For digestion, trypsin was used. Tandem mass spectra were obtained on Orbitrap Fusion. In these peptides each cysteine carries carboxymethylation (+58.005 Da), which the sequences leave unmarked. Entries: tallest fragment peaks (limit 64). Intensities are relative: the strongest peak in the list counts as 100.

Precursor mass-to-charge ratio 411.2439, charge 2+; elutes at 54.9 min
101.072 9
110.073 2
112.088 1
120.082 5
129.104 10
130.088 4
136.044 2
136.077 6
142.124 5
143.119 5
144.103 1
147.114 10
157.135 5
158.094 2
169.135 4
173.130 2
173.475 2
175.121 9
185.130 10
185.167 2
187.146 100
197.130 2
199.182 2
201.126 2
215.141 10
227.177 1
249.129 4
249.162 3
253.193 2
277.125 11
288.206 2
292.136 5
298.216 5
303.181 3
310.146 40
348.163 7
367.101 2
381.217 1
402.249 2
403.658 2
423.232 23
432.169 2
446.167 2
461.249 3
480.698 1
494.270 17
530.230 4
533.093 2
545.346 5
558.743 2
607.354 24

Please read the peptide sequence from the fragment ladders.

The precursor appears at m/z 411.2439 with charge 2+; its neutral mass is 820.473 Da.

y-ion series, C-terminus onward, starting at 19.018 (water plus a proton):
y1 147.114: +128.096 = K
y2 310.146: +163.032 = M(+31.99)
y3 423.232: +113.086 = L/I
y4 494.270: +71.038 = A
y5 607.354: +113.084 = L/I
Going from the last y ion to the whole peptide (MH+): 214.13 = a gap (could be L/I + T, in either order)

Putting the steps together: {214.13}LALM[Dioxidation]K. This is not a full sequence. I and L are not distinguished.

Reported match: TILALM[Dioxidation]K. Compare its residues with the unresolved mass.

TI accounts for the 214.13 gap (calc. 214.132).
The whole peptide comes to 820.473 Da, against 820.473 measured.

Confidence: 90%
Labelled peaks:
129.10 → y1-H2O
130.09 → y1-NH3
147.11 → y1
157.14 → int. LA-CO
185.13 → int. LA
187.15 → a2
197.13 → b2-H2O
199.18 → int. IL-CO
215.14 → b2
227.18 → int. IL
249.13 → int. LM[Dioxidation]-CO
277.13 → int. LM[Dioxidation]
292.14 → y2-H2O
298.22 → int. ILA
310.15 → y2
348.16 → int. ALM[Dioxidation]
423.23 → y3
461.25 → int. LALM[Dioxidation]
494.27 → y4
607.35 → y5